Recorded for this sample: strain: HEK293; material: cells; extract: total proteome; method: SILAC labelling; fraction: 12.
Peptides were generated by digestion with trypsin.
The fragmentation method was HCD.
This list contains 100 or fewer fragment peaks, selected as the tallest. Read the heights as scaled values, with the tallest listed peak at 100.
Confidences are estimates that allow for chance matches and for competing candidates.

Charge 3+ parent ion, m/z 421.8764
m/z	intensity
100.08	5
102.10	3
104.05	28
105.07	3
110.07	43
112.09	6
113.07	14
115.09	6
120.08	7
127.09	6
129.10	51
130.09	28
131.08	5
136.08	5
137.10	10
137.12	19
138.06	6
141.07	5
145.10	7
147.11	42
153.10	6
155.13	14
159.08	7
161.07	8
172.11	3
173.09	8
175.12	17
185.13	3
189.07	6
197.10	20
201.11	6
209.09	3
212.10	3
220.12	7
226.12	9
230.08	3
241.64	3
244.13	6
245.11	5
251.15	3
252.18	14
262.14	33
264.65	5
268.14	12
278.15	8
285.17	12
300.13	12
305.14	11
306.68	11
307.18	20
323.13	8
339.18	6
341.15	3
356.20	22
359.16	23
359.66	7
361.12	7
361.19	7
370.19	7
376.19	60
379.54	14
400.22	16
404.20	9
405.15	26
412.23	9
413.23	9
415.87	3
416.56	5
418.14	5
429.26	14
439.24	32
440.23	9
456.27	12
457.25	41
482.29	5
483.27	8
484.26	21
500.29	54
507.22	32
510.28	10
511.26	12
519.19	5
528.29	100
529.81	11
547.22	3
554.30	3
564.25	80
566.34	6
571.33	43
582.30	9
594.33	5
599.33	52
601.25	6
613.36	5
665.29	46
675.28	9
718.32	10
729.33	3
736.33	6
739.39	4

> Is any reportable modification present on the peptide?
No, none to report.

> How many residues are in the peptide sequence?
Its length is 12 residues.

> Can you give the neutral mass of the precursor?
Evaluating 3 × (m/z − 1.00728) gives 1262.607 Da.

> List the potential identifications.
QRATAATGMNDK (prob. 99%)

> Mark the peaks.
- 147.11: y1
- 262.14: y2
- 376.19: y3
- 507.22: y4
- 564.25: y5
- 665.29: y6
- 736.33: y7
- 285.17: b2
- 356.20: b3
- 457.25: b4
- 528.29: b5
- 264.65: b5++
- 599.33: b6
- 129.10: y1-H2O
- 130.09: y1-NH3
- 244.13: y2-H2O
- 245.11: y2-NH3
- 359.16: y3-NH3
- 547.22: y5-NH3
- 718.32: y7-H2O
- 359.66: y7-H2O++
- 268.14: b2-NH3
- 339.18: b3-NH3
- 439.24: b4-H2O
- 440.23: b4-NH3
- 220.12: b4-H2O++
- 510.28: b5-H2O
- 511.26: b5-NH3
- 582.30: b6-NH3
- 739.39: b8-H2O
- 370.19: b8-H2O++
- 429.26: a4
- 500.29: a5
- 571.33: a6
- 415.87: precursor-H2O+++
- 131.08: internal-TG-CO
- 141.07: internal-TG-H2O
- 145.10: internal-AT-CO
- 159.08: internal-TG
- 161.07: internal-GM-CO
- 173.09: internal-AT
- 189.07: internal-GM
- 230.08: internal-ND
- 361.12: internal-MND
- 418.14: internal-GMND
- 104.05: immonium M
- 112.09: immonium R-NH3

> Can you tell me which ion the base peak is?
The identity of the m/z 528.29 peak is b5: the first 5 residues (QRATA), charge 1+.

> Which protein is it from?
Kinesin-like protein KIF14 (KIF14, Q15058), residues 555 to 566.

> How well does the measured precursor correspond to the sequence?
Since the calculated m/z is 421.8752, the error works out to +2.9 ppm.